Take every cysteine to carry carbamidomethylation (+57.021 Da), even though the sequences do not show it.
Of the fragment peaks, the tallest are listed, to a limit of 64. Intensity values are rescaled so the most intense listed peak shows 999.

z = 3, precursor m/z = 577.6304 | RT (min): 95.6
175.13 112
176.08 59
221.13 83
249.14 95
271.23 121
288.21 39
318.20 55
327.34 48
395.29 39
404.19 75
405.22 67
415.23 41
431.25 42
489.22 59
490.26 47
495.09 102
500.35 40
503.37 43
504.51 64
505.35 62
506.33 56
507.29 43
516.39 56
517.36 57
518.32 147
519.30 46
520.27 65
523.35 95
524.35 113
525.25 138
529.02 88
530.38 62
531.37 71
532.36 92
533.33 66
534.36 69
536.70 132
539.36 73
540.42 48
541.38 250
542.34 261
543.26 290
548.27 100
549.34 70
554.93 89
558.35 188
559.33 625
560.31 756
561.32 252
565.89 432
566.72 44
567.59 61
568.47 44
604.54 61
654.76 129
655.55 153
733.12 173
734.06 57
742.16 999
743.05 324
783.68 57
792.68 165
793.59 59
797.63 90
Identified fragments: none made
Proposed peptide: unknown
Neutral mass: 1729.869 Da

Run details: The sample comes from Homo sapiens. Sample details: material: carotid atherosclerotic plaque tissue; clinical group: carotid atherosclerosis; method: SDS-PAGE in-gel tryptic digest, label-free LC-MS/MS; fraction: gel band 12. Protease for the digest: trypsin. The fragmentation method was CID. Fragment masses are of low resolution, good to about 0.5 m/z.